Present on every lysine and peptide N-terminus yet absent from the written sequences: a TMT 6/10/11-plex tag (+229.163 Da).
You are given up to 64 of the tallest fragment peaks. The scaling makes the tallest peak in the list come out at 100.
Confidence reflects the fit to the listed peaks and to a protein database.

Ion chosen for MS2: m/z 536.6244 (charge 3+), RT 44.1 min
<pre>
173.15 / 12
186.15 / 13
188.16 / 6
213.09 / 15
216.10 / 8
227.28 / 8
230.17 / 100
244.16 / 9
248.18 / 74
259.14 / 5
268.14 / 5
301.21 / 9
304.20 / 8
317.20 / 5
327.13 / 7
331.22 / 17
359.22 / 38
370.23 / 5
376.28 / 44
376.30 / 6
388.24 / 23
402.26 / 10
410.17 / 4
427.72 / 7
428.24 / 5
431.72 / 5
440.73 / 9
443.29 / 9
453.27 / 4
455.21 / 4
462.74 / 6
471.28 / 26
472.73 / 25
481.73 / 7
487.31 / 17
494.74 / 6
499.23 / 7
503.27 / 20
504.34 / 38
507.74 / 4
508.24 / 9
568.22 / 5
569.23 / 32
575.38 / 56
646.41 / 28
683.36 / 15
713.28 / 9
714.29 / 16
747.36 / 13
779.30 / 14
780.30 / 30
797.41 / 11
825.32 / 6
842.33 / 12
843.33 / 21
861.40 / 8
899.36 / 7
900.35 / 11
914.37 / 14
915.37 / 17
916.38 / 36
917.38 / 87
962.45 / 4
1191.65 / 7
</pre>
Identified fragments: 376.28 y1 | 504.34 y2 | 575.38 y3 | 646.41 y4 | 301.21 b1 | 388.24 b2 | 747.36 b5 | 861.40 b6 | 962.45 b7 | 487.31 y2-NH3 | 244.16 y2-NH3^2 | 370.23 b2-H2O | 471.28 b3-CH4SO | 683.36 b5-CH4SO | 797.41 b6-CH4SO | 327.13 int. PDN | 230.17 cleaved tag
Likeliest peptide: ASM(+15.99)PDNTAAQK
Assignment confidence: confident
Close rivals: nothing close
Modified residues: oxidation on M3; Calculated monoisotopic mass: 1606.8391 Da; Intensity explained: 37%; Backbone bonds with an ion: 8 of 10

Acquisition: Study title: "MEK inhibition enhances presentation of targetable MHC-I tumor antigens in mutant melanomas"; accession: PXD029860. Sample source (organism): Homo sapiens. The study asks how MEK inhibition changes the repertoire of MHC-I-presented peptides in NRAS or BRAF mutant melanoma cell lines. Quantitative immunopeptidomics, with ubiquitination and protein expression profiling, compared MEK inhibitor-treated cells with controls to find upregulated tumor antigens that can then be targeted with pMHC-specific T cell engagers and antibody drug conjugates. Recorded for this sample: strain: SK-MEL-28; material: melanoma cells. The protein sample was treated with trypsin for digestion. Spectra were recorded on Orbitrap Exploris 480 using HCD fragmentation.